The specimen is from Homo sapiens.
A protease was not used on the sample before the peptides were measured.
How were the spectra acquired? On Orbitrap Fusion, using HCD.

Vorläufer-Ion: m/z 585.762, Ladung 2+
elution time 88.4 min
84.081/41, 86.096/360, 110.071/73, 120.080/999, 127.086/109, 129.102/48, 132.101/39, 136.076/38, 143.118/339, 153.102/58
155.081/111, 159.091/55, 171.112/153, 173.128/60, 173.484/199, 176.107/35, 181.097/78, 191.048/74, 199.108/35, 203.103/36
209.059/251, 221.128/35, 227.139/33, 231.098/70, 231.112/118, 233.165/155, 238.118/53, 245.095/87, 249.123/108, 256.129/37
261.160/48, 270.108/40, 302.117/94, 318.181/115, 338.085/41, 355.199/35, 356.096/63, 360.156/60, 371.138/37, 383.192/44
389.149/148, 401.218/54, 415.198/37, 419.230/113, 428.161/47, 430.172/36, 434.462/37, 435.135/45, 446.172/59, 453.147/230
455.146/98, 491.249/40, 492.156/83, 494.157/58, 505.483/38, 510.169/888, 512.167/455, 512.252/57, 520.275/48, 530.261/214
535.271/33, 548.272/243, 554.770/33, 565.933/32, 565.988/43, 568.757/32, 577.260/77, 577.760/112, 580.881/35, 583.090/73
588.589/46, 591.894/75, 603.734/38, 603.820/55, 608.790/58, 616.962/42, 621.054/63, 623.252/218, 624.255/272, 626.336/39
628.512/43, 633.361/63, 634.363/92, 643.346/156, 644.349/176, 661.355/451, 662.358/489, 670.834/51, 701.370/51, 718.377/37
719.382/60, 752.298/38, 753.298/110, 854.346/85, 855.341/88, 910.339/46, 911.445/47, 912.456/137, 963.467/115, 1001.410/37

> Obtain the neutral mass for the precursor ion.
The neutral mass is 1169.509 Da, from (m/z − 1.00728) × 2.

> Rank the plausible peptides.
GLFTEIGPM[Oxidation]SC 99%

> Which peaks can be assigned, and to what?
86.10 → immonium L/I
120.08 → immonium F
127.09 → int. GP-CO
143.12 → a2
153.10 → b2-H2O
155.08 → int. GP
171.11 → b2
191.05 → y2-H2O
203.10 → int. TE-CO
209.06 → y2
221.13 → int. FT-CO
231.10 → int. TE
231.11 → int. FT-H2O
233.17 → int. LF-CO
245.10 → int. PM[Oxidation]
249.12 → int. FT
261.16 → int. LF
302.12 → int. GPM[Oxidation]
318.18 → b3
338.09 → y3-H2O
356.10 → y3
389.15 → y4-CH4SO
401.22 → b4-H2O
415.20 → int. IGPM[Oxidation]
419.23 → b4
435.14 → y4-H2O
446.17 → y5-CH4SO
453.15 → y4
491.25 → int. LFTE
492.16 → y5-H2O
510.17 → y5
520.28 → a5
530.26 → b5-H2O
548.27 → b5
623.25 → y6
633.36 → a6
643.35 → b6-H2O
661.36 → b6
718.38 → b7
752.30 → y7

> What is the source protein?
DNA-directed RNA polymerase II subunit RPB7 (POLR2G, P62487), residues 96 to 106.